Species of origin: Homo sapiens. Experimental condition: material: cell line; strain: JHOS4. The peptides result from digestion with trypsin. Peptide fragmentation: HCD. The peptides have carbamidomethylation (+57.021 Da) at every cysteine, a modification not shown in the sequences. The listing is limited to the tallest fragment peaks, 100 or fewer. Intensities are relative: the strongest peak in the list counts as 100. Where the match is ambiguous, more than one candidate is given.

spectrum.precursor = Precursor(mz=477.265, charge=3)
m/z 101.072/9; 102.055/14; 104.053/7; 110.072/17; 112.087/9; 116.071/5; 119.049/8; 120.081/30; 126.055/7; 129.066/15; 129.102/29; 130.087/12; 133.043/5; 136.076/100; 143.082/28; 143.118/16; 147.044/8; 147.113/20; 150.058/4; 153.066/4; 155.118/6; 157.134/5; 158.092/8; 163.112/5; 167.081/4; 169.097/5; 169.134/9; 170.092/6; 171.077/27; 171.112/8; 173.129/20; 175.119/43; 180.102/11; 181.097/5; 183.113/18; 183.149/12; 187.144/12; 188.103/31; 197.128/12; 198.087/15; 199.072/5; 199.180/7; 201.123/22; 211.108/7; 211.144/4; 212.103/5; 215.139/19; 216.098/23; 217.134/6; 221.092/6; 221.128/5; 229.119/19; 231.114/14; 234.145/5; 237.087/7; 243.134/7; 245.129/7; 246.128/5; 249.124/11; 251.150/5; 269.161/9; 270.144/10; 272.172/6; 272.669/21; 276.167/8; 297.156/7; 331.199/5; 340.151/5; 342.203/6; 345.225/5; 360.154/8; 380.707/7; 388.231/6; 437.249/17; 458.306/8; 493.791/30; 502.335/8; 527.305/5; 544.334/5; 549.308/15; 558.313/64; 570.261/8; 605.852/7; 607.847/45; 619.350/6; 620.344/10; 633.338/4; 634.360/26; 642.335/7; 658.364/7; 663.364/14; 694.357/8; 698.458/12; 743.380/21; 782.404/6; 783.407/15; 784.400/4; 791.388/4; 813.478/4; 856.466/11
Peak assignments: {"imm(E)": 102.06, "imm(R-NH3)": 112.09, "y(1)-NH3": 158.09, "y(1)": 175.12, "a(2)": 188.10, "b(2)-H2O": 198.09, "b(2)-NH3": 199.07, "b(2)": 216.10, "y(4)(2+)": 272.67, "b(3)-H2O": 297.16, "int. VEL": 342.20, "y(6)(2+)": 380.71, "y(3)": 388.23, "y(7)(2+)": 437.25, "y(8)(2+)": 493.79, "y(4)-NH3": 527.31, "y(4)": 544.33, "y(9)-H2O(2+)": 549.31, "y(9)(2+)": 558.31, "y(10)(2+)": 607.85, "y(5)-NH3": 642.34, "y(11)(2+)": 658.36, "y(6)-NH3": 743.38, "y(7)-NH3": 856.47}
Shortlist:
#1 NTVELLTDRVNR - very strong, 99%
Formula: C59H104N20O21
Protein match: Cingulin (CGN, Q9P2M7)
Protein positions: 983-994
Order not fixed by the main ion series: T7-D8, V10-N11